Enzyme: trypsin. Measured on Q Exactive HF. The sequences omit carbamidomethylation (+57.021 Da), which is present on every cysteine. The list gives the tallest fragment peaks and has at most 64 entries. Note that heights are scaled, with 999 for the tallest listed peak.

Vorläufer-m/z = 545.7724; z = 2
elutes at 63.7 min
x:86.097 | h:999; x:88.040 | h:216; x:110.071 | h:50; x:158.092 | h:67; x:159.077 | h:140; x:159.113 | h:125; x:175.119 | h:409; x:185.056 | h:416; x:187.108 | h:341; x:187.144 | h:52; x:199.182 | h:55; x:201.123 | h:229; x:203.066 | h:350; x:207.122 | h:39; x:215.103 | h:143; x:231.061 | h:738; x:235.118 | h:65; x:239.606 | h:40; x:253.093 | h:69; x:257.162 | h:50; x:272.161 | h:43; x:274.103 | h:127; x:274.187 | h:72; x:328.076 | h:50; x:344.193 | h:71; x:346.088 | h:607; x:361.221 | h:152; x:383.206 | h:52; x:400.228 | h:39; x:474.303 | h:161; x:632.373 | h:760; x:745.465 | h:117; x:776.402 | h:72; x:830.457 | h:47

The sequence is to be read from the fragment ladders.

Charge 2+ and m/z 545.7724 put the neutral mass of the precursor at 1089.530 Da.

With water plus a proton (19.018) as the starting point, the y ladder from the C-terminus reads:
y1 175.119: +156.101 = R
y2 274.187: +99.068 = V
y3 361.221: +87.034 = S
y4 474.303: +113.082 = L/I
y6 632.373: +158.070 = a gap, perhaps A + S, or G + T
Last y ion to whole peptide (MH+): 458.16 = a stretch of undetermined residues

Series: b; read from: N-terminus; start: a proton (1.007):
b2 231.061: +230.054 = possibly D + D
b3 346.088: +115.027 = D

The complement of y 632.373 lies 113.08 from b 346.088: L/I

So far the sequence reads [gap 230.054]DL[gap 158.070]LSVR, with masses in place of the unread parts. L is written for L/I.

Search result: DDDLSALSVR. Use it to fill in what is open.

The gap of 230.054 is DD, calculated 230.054.
The gap of 158.070 is SA, calculated 158.069.
The peptide's calculated mass is 1089.530 Da.

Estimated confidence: almost certain, 99%
Peaks accounted for: {"y1": 175.12, "y2": 274.19, "y3": 361.22, "y4": 474.30, "y6": 632.37, "b2": 231.06, "b3": 346.09, "y1-17": 158.09, "y2-17": 257.16, "y3-17": 344.19, "b3-18": 328.08, "a1": 88.04, "a2": 203.07, "int SA": 159.08, "int SV-28": 159.11, "int SV": 187.11, "int LS": 201.12, "int LSA": 272.16, "Imm-L/I": 86.10}